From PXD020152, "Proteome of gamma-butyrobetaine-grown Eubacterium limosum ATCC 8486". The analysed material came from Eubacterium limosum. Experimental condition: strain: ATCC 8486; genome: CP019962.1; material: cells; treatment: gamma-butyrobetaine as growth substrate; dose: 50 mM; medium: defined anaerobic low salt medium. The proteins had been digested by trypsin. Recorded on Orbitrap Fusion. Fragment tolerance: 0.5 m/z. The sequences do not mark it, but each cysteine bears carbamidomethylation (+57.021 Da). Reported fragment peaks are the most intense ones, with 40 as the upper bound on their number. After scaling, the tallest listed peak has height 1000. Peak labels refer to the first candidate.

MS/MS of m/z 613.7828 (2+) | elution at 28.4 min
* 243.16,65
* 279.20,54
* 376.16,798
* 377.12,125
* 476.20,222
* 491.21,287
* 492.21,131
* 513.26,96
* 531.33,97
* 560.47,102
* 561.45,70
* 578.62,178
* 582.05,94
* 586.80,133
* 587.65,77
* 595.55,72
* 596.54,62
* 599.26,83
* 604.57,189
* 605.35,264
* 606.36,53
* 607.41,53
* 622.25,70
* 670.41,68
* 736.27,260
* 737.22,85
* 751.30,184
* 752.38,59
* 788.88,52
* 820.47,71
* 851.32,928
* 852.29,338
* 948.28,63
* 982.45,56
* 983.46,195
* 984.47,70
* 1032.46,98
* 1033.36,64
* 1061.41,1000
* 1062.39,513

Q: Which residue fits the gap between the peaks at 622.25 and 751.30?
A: The spacing comes out at 129.05. That corresponds to glutamate (E), residue mass 129.04.

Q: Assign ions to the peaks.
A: 279.20 -> y2, 376.16 -> y3, 491.21 -> y4, 622.25 -> y5, 751.30 -> y6, 1032.46 -> y9, 476.20 -> b5, 736.27 -> b7, 851.32 -> b8, 948.28 -> b9, 1061.41 -> b10, 531.33 -> b10 2+, 604.57 -> precursor-H2O 2+, 377.12 -> y3 M+1, 737.22 -> b7 M+1, 752.38 -> y6 M+1, 852.29 -> b8 M+1, 1033.36 -> y9 M+1, 1062.39 -> b10 M+1

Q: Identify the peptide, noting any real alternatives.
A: {"GHPALEMDPIM[Oxidation]": "99%"}

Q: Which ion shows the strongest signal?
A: Peak m/z 1061.41 -> b10: the first 10 residues (GHPALEMDPI), charge 1+.

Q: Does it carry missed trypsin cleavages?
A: None.

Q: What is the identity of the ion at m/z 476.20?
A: The peak at m/z 476.20 belongs to b5, i.e. the first 5 residues (GHPAL), charge 1+.

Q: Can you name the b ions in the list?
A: b5, b7, b8, b9 and b10.